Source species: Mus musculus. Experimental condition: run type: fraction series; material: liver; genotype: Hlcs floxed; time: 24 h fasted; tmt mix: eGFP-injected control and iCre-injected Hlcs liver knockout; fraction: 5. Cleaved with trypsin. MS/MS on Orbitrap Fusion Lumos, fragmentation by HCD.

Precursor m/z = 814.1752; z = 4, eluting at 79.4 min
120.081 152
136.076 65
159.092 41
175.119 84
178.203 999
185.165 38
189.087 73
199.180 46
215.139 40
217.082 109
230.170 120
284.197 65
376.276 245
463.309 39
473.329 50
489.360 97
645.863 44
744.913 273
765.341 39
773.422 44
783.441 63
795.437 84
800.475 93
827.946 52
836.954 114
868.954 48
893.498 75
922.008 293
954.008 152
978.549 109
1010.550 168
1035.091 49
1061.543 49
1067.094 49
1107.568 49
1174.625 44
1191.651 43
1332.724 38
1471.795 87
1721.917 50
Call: SELSSNFEQVILGLM(+15.99)TPTVLYDVQELRR
Conf.: 90%
Molecular formula: C143H233N37O47S
Calculated monoisotopic mass: 3252.6700 Da
Precursor error: +0.5 ppm
Bond coverage: 12 of 27
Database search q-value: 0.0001
Protein match: Annexin A4 (Anxa4, P97429)
Location: 70-97
Order taken from the database: S1-E2, L3-F7, E8-V10, G13-L14, P17-T18, L20-D22, V23-R27
Assignments:
y1: 175.119
y6: 800.475
y9: 1191.651
y10 2+: 645.863
y12 2+: 744.913
y13 2+: 795.437
y14 2+: 868.954
y16 2+: 954.008
y17 2+: 1010.550
y18 2+: 1067.094
b2: 217.082
b7: 765.341
y6-NH3: 783.441
y8-NH3: 1061.543
y9-NH3: 1174.625
y12-NH3: 1471.795
y14-CH4SO 2+: 836.954
y16-CH4SO 2+: 922.008
y17-CH4SO 2+: 978.549
y18-CH4SO 2+: 1035.091
a2: 189.087
int ILG: 284.197
immonium F: 120.081
immonium Y: 136.076